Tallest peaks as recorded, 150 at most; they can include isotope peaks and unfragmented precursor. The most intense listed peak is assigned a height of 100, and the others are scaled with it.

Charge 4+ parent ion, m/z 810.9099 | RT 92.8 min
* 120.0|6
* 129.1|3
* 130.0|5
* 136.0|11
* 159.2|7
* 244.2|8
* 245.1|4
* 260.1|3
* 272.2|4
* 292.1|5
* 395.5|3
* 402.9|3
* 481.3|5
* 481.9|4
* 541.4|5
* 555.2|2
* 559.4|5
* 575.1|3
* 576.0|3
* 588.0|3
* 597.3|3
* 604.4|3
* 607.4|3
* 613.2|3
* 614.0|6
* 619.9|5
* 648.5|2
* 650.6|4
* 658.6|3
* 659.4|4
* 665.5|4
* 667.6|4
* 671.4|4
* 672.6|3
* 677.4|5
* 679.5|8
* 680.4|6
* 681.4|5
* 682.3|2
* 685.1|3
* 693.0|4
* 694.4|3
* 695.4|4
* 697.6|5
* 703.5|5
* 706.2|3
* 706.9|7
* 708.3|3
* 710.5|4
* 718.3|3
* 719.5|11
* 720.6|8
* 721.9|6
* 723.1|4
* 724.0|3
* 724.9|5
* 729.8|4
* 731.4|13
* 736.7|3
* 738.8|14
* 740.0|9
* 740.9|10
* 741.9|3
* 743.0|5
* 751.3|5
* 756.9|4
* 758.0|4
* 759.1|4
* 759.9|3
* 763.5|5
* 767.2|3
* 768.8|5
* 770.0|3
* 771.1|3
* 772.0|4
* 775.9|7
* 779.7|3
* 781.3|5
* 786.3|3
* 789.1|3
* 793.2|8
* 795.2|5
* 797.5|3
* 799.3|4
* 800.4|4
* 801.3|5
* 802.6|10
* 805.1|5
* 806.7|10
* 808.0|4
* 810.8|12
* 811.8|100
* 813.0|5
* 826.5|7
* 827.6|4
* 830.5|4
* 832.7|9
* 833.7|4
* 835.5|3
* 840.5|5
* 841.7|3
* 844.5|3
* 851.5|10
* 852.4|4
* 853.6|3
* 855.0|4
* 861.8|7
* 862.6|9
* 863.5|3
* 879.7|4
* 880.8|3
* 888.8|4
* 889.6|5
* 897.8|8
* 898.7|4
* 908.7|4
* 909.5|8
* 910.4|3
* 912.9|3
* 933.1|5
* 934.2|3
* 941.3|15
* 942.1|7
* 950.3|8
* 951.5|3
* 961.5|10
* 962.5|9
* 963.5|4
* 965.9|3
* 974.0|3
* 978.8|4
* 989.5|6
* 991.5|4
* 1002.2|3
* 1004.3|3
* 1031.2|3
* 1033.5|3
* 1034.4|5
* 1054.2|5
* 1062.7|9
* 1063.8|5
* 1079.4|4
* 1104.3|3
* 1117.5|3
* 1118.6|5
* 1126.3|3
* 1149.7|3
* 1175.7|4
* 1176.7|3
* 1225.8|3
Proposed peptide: RTPPAGVFYQGWSATPIAN[Deamidated]GSLGHDIHHPR
Reliability: 35%
Fragment matches:
y2 +PR: 272.2
y5 +IHH: 659.4
y17(2+): 897.8
y18(2+) +S: 941.3
y19(2+) +W: 1034.4
y20(2+) +G: 1062.7
b7: 679.5
b8 +F: 826.5
b9 +Y: 989.5
b10 +Q: 1117.5
b10(2+): 559.4
b11(2+) +G: 588.0
a1: 129.1
precursor-H2O(4+): 806.7
imm. F: 120.0
imm. Y: 136.0
imm. W: 159.2
b8 iso1: 827.6

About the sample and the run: Cleaved with trypsin. Peptides were fragmented with HCD and the spectra were recorded on Orbitrap Fusion. Low-resolution MS/MS; allow 0.5 m/z on fragment masses.